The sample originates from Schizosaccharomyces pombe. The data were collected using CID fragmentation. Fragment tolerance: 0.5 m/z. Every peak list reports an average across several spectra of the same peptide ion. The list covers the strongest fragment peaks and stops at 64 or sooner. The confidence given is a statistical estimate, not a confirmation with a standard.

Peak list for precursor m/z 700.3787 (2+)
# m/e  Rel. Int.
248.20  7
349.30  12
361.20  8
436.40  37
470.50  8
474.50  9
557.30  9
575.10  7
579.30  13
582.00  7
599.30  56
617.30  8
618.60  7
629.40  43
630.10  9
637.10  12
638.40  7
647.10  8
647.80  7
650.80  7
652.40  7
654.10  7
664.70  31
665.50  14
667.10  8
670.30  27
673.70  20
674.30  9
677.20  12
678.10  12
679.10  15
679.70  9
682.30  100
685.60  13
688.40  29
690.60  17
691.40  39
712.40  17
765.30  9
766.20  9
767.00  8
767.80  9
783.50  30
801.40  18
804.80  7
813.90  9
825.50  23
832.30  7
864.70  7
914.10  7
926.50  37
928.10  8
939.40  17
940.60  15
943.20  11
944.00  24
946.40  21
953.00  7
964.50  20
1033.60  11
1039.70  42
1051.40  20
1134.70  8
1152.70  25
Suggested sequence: SC(+57.02)ILTILYSTTK
Chance of being right: 0.99
Monoisotopic mass: 1398.7429 Da
Source protein: Leucine aminopeptidase 2 (lap2, O94544)
Organism: Schizosaccharomyces pombe
Order not shown by the fragments: S1-C2, T11-K12
What each peak is: 248.20: y2, 349.30: y3, 361.20: b3, 436.40: y4, 557.30: b5-H2O, 599.30: y5, 670.30: b6-H2O, 688.40: b6, 691.40: precursor-H2O++, 712.40: y6, 783.50: b7-H2O, 801.40: b7, 825.50: y7, 926.50: y8, 964.50: b8, 1033.60: b9-H2O, 1039.70: y9, 1152.70: y10